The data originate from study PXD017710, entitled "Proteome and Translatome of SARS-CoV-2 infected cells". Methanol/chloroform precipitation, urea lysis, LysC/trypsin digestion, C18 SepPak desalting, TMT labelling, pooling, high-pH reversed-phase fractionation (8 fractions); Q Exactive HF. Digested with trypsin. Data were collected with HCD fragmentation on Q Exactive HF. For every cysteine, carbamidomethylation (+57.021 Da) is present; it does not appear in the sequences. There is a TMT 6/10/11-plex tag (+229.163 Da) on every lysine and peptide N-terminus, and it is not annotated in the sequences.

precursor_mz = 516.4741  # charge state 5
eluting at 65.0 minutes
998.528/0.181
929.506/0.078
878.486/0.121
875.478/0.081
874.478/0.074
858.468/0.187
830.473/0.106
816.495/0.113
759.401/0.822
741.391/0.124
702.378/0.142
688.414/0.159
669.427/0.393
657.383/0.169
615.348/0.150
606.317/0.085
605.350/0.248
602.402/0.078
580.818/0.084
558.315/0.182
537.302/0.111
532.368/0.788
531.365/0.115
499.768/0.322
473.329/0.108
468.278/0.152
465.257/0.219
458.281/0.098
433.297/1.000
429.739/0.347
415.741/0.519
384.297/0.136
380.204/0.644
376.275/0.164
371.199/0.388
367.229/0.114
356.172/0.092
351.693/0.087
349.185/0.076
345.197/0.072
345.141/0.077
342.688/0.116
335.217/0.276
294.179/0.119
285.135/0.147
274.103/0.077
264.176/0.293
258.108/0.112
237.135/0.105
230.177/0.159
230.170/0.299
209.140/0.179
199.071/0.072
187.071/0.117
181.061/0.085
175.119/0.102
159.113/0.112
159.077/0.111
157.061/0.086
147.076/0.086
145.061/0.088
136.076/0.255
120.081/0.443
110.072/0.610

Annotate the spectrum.
376.275: y1 +K, 433.297: y2 +G, 532.368: y3 +V, 669.427: y4 +H, 335.217: y4^2, 816.495: y5 +F, 537.302: y8^2 +GEA, 580.818: y9^2 +S, 367.229: b1 +H, 468.278: b2 +T, 615.348: b3 +F, 702.378: b4 +S, 351.693: b4^2, 759.401: b5 +G, 380.204: b5^2, 858.468: b6 +V, 429.739: b6^2, 929.506: b7 +A, 465.257: b7^2, 342.688: b4-H2O^2, 741.391: b5-H2O, 371.199: b5-H2O^2, 998.528: b8-H2O, 499.768: b8-H2O^2, 830.473: a6, 145.061: int. SG, 159.077: int. AS, 187.071: int. GE, 209.140: int. HV-CO, 237.135: int. HV, 258.108: int. GEA, 274.103: int. SGE, 285.135: int. FH, 345.141: int. SGEA, 356.172: int. AFH, 110.072: immonium H, 120.081: immonium F, 230.170: whole tag

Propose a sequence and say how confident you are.
HTFSGVASVESSSGEAFHVGK (0.99)

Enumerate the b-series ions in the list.
b1, b2, b3, b4, b5, b6 and b7.

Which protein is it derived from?
Alpha-2-HS-glycoprotein (AHSG, P12763, Bos taurus), residues 313 to 333.

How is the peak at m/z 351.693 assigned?
The ion at m/z 351.693 is b4^2, corresponding to the first 4 residues (HTFS), charge 2+.